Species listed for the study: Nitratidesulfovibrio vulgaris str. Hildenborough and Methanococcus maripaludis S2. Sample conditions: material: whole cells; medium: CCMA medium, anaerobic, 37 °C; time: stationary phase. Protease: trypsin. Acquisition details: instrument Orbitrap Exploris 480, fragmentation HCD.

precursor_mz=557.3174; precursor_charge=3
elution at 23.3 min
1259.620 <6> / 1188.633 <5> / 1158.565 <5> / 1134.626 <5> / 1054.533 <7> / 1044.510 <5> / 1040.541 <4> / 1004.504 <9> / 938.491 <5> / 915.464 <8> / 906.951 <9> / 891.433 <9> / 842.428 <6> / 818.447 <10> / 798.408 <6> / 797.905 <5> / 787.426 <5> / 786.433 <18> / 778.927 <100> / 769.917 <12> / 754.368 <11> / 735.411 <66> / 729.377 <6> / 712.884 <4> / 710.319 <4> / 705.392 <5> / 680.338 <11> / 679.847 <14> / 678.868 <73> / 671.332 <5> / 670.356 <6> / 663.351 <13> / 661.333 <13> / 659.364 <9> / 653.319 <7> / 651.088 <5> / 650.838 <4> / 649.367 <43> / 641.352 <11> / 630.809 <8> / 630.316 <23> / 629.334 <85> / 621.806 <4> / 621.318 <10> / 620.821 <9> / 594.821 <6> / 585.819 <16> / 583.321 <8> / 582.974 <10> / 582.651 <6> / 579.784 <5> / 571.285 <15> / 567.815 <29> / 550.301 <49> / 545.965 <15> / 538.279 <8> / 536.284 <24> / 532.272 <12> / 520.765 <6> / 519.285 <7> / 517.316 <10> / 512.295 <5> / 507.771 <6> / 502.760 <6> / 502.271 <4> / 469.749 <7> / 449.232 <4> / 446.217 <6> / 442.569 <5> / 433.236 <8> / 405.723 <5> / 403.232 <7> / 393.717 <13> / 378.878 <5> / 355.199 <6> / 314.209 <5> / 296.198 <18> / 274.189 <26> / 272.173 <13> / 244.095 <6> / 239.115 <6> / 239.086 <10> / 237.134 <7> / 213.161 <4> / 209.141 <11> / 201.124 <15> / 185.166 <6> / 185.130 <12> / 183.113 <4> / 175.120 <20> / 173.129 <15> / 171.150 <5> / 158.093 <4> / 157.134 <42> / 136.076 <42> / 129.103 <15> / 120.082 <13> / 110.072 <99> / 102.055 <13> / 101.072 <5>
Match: ISLVSVGPERDQTIR (confidence 99%)
Modifications: none; Monoisotopic mass: 1668.9159 Da; Precursor mass error: +8.7 ppm; Matched intensity: 38%; Bond coverage: 10 of 14
Fragment ions: {"175.120": "y1", "517.316": "y4", "507.771": "y8++", "536.284": "y9++", "585.819": "y10++", "629.334": "y11++", "678.868": "y12++", "735.411": "y13++", "778.927": "y14++", "201.124": "b2", "314.209": "b3", "641.352": "b12++", "158.093": "y1-NH3", "1054.533": "y9-NH3", "620.821": "y11-NH3++", "670.356": "y12-NH3++", "769.917": "y14-H2O++", "183.113": "b2-H2O", "296.198": "b3-H2O", "173.129": "a2", "101.072": "imm Q", "102.055": "imm E", "621.318": "y11-NH3++ 13C"}
Likely co-fragmented peptide: ALTHFRPDHIHVVTNEEHVFEVR/5 at m/z 557.29, with b2 185.130, y2 274.189, y3 403.232, y4 550.301, y5 649.367, y6 786.433, b8 938.491, y8 1044.510, y9 1158.565, b10 1188.633